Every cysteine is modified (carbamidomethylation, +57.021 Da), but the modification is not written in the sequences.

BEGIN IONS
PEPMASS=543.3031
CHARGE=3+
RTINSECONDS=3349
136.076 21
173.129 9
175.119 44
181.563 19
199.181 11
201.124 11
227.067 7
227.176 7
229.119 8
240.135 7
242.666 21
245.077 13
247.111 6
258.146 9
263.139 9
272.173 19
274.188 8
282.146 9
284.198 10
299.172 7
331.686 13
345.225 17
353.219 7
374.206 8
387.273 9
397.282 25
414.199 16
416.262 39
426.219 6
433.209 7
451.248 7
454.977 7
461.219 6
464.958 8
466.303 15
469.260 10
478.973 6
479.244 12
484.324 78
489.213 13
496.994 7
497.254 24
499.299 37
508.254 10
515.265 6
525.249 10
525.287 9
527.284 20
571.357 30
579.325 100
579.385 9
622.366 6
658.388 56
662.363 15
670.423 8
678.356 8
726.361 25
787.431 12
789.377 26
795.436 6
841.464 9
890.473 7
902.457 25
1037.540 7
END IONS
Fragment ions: y1 175.119, y2 274.188, y3 387.273, y4 484.324, y4++ 242.666, y5 571.357, y6 658.388, y7 787.431, y8 902.457, b2 227.176, b3 397.282, b7 841.464, b4-H2O 466.303, b5-H2O 579.385, a2 199.181
Best hit: ILK(+42.01)SIEDESSPLVR
Chance of being right: 98%
PTMs: acetylation on K3
Chemical formula: C71H122N18O25
Monoisotopic mass: 1626.8829 Da
Mass error: +2.8 ppm
Explained intensity: 35%
Bonds covered: 10 of 13
Protein match: tRNA (guanosine(18)-2'-O)-methyltransferase (TRM3, Q07527)
Residues: 1034-1047
Protein's organism: Saccharomyces cerevisiae
Stretches of unproven order: S4-E6

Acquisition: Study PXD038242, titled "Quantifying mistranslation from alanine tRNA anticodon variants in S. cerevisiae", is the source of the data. The analysed material came from Saccharomyces cerevisiae. Sample conditions: material: cells; medium: medium lacking leucine and uracil. Enzymatic digestion was performed using trypsin. Fragmentation by HCD; spectra measured on Orbitrap Eclipse.